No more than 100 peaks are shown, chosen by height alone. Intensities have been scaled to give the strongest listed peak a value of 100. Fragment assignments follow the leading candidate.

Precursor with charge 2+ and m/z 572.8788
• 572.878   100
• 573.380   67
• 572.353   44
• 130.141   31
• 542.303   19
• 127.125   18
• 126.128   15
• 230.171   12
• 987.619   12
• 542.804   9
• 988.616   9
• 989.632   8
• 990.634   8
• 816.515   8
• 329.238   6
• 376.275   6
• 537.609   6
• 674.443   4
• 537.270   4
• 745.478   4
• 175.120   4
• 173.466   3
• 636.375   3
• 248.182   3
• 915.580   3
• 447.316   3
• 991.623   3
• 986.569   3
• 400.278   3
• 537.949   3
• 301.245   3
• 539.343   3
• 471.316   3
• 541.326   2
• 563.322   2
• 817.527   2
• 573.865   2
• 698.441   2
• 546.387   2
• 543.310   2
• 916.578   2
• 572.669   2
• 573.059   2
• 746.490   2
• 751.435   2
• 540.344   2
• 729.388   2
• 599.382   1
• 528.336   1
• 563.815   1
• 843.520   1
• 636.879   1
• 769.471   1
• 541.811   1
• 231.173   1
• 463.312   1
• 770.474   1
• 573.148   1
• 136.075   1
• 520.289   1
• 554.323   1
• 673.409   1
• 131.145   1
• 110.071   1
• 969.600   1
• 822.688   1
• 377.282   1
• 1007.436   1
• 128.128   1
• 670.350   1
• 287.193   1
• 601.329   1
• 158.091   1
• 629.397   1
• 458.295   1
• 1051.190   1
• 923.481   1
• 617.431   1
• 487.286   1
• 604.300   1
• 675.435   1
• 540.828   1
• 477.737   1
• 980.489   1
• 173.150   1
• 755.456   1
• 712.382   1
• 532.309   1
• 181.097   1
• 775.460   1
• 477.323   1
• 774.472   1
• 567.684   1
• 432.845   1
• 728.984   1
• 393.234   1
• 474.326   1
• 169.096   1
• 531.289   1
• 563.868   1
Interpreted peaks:
  376.28 y1
  447.32 y2
  546.39 y3
  617.43 y4
  674.44 y5
  745.48 y6
  816.52 y7
  329.24 b1
  400.28 b2
  471.32 b3
  528.34 b4
  599.38 b5
  698.44 b6
  769.47 b7
  301.25 a1
  563.87 parent-H2O++
  572.88 parent++
  230.17 cleaved tag
  126.13 reporter ion
  127.13 reporter ion
  128.13 reporter ion
  130.14 reporter ion
  131.15 reporter ion
  231.17 cleaved tag 13C
  573.38 parent++ 13C
  770.47 b7 13C
Plausible peptides:
- [+229.1629]-VAAGAVAK[+229.1629], probability 99%
Modified residues: a TMT 6/10/11-plex tag on the N-terminus and a TMT 6/10/11-plex tag on K8; Elemental formula: C46[13C]8H95N11[15N]2O13; Precursor mass error: +4.3 ppm; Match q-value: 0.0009; Taxon: Chlamydomonas reinhardtii; Neutral mass: 1143.743 Da

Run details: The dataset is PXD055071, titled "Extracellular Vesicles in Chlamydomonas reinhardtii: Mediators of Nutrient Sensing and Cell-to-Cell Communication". The sample material stems from Chlamydomonas reinhardtii. Experimental condition: material: extracellular vesicles from culture medium. Proteins were proteolysed with trypsin. Instrument: Orbitrap Fusion, HCD.